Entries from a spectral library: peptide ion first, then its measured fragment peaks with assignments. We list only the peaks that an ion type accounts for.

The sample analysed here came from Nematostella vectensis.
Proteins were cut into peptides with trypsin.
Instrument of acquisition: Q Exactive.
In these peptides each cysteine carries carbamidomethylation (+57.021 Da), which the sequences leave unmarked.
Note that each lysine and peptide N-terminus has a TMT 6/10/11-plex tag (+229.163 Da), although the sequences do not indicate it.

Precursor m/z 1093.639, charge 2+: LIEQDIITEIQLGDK
230.17	100	intact tag
315.26	21	a1+
343.25	57	b1+
376.27	80	y1+
428.34	7	a2+
456.34	31	b2+
491.30	10	y2+
548.32	29	y3+
557.38	4	a3+
585.38	25	b3+
661.41	20	y4+
685.44	4	a4+
713.44	11	b4+
772.44	6	y5-NH3+
789.46	13	y5+
828.46	60	b5+
902.55	13	y6+
941.55	25	b6+
1031.59	7	y7+
1054.63	18	b7+
1132.64	16	y8+
1137.67	6	b8-H2O+
1155.68	6	b8+
1245.72	10	y9+
1266.71	4	b9-H2O+
1284.72	9	b9+
1358.80	6	y10+
1397.80	6	b10+
Est. probability: 0.99